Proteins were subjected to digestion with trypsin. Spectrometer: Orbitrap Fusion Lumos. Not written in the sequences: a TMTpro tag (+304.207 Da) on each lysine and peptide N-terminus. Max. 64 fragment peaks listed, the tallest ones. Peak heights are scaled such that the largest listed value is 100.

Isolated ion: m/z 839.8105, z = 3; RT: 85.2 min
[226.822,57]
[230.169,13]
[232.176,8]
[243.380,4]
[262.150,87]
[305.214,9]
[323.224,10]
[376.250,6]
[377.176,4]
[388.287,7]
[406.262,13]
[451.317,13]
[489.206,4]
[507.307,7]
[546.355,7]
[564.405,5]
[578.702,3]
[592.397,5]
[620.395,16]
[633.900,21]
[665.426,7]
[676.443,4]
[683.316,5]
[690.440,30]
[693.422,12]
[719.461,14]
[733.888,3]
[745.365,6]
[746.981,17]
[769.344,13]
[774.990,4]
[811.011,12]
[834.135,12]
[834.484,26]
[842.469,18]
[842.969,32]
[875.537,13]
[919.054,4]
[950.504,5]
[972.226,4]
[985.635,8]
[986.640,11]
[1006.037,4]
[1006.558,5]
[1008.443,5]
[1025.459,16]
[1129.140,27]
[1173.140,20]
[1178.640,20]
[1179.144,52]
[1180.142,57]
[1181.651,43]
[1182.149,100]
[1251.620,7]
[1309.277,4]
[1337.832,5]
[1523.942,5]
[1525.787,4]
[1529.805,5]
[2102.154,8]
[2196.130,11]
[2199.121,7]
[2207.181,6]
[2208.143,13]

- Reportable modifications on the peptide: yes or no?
  No modifications to list.

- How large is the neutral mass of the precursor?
  2516.410 Da [(m/z − 1.00728) × 3].

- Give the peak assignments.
  y2 +SR at 262.150; y3 +D at 377.176; y7 at 769.344; y9 +QQ at 1025.459; y11 +LL at 1251.620; y12^2+ +K at 842.469; b1 +T at 406.262; b2 +T at 507.307; b3 +L at 620.395; b4 +V at 719.461; b5 +D at 834.484; b6^2+ +K at 633.900; b7^2+ +L at 690.440; b8^2+ +L at 746.981; b9^2+ +Q at 811.011; y9-17 at 1008.443; a3 at 592.397; precursor-17^3+ at 834.135; cleaved tag at 305.214; y12^2+ iso1 at 842.969

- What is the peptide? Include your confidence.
  TTLVDKLLQQSGTFDSR [confident]